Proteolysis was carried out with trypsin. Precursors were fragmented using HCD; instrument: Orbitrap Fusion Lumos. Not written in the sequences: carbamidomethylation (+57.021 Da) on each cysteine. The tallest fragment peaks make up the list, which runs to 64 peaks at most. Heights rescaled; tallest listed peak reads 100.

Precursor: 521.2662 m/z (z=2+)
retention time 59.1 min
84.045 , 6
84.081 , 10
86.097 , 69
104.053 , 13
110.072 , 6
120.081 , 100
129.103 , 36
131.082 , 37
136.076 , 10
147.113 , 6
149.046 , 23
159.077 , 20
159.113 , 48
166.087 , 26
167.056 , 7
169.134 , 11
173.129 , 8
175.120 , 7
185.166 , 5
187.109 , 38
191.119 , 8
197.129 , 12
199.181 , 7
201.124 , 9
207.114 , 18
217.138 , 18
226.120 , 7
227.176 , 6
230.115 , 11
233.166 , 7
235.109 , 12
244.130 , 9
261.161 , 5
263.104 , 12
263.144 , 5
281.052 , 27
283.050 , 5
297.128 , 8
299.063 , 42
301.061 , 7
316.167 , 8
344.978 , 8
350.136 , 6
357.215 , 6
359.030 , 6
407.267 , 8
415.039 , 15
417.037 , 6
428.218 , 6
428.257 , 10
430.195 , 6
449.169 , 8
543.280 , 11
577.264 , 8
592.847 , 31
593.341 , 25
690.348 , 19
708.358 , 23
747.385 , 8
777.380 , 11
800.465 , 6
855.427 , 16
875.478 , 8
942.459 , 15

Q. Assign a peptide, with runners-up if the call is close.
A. VSFDADKLF - 99%

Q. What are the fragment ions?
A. 166.09 (y1), 407.27 (y3), 708.36 (y6), 855.43 (y7), 428.22 (y7 2+), 942.46 (y8), 187.11 (b2), 261.16 (y2-H2O), 690.35 (y6-H2O), 316.17 (b3-H2O), 159.11 (a2), 207.11 (internal-SF-CO), 235.11 (internal-SF), 244.13 (internal-DK), 263.10 (internal-FD), 350.14 (internal-SFD), 357.22 (internal-DKL), 430.20 (internal-DADK), 449.17 (internal-FDAD), 84.08 (K-NH3 immonium), 86.10 (L/I immonium), 120.08 (F immonium)

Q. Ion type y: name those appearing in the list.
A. y1, y3, y6, y7 and y8.